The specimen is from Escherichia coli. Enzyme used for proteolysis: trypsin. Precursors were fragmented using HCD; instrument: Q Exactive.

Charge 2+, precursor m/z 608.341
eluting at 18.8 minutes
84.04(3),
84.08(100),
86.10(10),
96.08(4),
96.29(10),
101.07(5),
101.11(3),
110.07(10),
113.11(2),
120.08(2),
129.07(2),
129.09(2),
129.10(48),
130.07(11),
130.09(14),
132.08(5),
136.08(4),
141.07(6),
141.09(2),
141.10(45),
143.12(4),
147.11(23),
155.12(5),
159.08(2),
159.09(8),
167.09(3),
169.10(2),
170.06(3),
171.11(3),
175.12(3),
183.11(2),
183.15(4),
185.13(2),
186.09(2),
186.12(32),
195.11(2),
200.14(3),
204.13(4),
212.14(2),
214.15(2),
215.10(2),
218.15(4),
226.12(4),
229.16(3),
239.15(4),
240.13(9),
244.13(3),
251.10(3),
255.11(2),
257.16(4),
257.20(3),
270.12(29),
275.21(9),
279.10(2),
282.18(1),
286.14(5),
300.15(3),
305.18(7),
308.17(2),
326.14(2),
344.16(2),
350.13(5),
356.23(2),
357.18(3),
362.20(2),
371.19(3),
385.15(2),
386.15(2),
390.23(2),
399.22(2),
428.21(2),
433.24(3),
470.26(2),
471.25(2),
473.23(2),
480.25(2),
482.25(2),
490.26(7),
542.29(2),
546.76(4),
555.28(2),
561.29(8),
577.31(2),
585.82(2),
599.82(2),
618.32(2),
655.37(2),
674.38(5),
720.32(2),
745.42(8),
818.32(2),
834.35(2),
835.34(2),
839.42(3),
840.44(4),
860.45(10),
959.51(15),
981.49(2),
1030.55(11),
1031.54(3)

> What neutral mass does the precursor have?
The m/z less the proton mass (1.00728), all multiplied by 2, is 1214.667 Da.

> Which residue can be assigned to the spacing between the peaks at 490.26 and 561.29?
With a residue mass of 71.04, alanine (A) matches the gap of 71.03.

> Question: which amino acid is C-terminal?
Lysine, symbol K.

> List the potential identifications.
[Carbamidomethyl]-KAVDALAGQSAK, probability 85% or K[Carbamidomethyl]AVDALAGQSAK, probability 5%

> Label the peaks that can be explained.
[(84.04, "imm Q-NH3"), (84.08, "imm K-NH3"), (86.10, "imm L/I"), (101.07, "imm Q"), (101.11, "imm K"), (129.10, "y1-H2O"), (130.09, "y1-NH3"), (147.11, "y1"), (186.12, "b1"), (200.14, "y2-H2O"), (218.15, "y2"), (229.16, "a2"), (239.15, "b2-H2O"), (240.13, "b2-NH3"), (257.16, "b2"), (286.14, "internal AVD"), (300.15, "internal DAL"), (305.18, "y3"), (344.16, "internal AGQS"), (356.23, "b3"), (357.18, "internal AVDA"), (371.19, "internal DALA"), (399.22, "internal VDAL"), (433.24, "y4"), (471.25, "b4"), (473.23, "y5-NH3"), (490.26, "y5"), (542.29, "b5"), (561.29, "y6"), (599.82, "p-NH3++"), (655.37, "b6"), (674.38, "y7"), (745.42, "y8"), (860.45, "y9"), (959.51, "y10"), (981.49, "b10-NH3"), (1030.55, "y11")]

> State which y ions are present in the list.
y1, y2, y3, y4, y5, y6, y7, y8, y9, y10 and y11.

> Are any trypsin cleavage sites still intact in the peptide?
After K1; 1 in total.

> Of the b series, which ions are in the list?
b1, b2, b3, b4, b5 and b6.

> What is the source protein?
USG-1 protein (usg, P08390), residues 167 to 178.